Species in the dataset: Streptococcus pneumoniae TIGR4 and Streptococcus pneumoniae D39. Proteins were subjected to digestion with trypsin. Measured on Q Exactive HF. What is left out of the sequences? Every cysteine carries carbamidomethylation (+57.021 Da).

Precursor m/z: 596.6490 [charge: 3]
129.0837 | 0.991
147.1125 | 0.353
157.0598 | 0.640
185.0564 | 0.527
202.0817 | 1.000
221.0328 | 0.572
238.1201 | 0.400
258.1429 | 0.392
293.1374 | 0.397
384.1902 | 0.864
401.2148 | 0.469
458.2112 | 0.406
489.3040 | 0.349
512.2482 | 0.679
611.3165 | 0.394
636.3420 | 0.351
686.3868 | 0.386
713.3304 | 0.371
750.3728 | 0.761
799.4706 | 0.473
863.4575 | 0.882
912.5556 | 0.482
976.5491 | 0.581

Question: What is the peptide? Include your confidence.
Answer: SNPSAQQVLLNM(+15.99)TIQK
How sure: almost certain

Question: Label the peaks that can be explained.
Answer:
  147.1125 y1
  185.0564 b2-NH3
  202.0817 b2
  258.1429 y2-NH3
  384.1902 internal PSAQ
  489.3040 y4
  512.2482 internal PSAQQ
  611.3165 internal PSAQQV
  636.3420 y5
  686.3868 y6-CH4SO
  713.3304 b7
  750.3728 y6
  799.4706 y7-CH4SO
  863.4575 y7
  912.5556 y8-CH4SO
  976.5491 y8

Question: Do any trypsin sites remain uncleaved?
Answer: Zero missed sites.

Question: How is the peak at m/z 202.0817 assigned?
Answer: For m/z 202.0817, the assignment is b2: the first 2 residues (SN), charge 1+.

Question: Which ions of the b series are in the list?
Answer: b2 and b7.